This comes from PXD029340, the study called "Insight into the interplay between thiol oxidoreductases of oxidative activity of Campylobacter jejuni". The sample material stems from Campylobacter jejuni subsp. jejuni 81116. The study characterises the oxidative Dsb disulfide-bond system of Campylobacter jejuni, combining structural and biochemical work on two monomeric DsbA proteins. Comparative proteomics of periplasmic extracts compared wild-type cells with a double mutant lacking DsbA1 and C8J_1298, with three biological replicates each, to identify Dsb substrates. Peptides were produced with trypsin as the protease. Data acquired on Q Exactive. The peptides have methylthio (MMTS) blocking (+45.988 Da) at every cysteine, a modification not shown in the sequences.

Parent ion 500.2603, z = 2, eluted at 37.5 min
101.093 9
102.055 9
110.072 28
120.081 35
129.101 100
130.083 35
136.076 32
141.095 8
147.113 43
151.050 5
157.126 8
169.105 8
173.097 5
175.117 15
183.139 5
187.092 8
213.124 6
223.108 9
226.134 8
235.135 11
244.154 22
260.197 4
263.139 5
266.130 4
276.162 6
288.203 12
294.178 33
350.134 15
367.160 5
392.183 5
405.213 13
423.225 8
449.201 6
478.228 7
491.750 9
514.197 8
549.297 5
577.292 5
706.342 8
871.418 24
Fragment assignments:
- 147.11: y1
- 294.18: y2
- 423.23: y3
- 871.42: y7
- 478.23: b4
- 577.29: b5
- 706.34: b6
- 129.10: y1-H2O
- 405.21: y3-H2O
- 491.75: precursor-NH3++
- 350.13: int GEY
- 392.18: int EYV
- 449.20: int GEYV
- 102.06: immonium E
- 120.08: immonium F
- 136.08: immonium Y
Match: KGEYVEFK (prob. 99%)
Modifications: none | Formula: C47H70N10O14 | Precursor error: -1.2 ppm | Share of listed intensity explained: 60% | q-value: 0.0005 | Neutral mass: 998.506 Da